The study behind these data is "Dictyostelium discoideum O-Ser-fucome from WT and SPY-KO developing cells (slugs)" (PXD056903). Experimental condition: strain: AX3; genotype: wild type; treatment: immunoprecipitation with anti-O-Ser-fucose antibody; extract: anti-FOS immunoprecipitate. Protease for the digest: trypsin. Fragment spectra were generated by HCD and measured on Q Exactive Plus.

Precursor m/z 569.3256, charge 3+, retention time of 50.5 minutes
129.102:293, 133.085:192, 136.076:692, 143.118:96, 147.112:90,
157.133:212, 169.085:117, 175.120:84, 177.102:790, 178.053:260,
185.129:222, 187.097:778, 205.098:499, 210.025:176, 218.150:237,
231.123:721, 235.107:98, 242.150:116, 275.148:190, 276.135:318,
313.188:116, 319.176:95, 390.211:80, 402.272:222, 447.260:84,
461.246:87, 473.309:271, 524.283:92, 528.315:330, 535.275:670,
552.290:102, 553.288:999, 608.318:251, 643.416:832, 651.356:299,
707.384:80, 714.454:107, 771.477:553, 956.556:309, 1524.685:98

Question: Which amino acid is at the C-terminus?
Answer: Lysine, symbol K.

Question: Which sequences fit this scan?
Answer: GFAYLVVGGAGAGLAAIAK
Match probability: 0.99
Also possible: none found

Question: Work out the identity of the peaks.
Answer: 129.102 y1-H2O, 136.076 imm Y, 147.112 y1, 157.133 int(LA-CO), 177.102 a2, 185.129 int(LA), 205.098 b2, 218.150 y2, 235.107 int(AY), 242.150 int(AGL), 276.135 b3, 313.188 int(VVGG), 402.272 y4, 447.260 int(AYLV), 473.309 y5, 528.315 y13 2+, 643.416 y7, 651.356 b6, 714.454 y8, 771.477 y9, 956.556 y12

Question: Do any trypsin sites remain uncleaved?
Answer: None.

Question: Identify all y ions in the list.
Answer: y1, y2, y4, y5, y7, y8, y9, y12 and y13.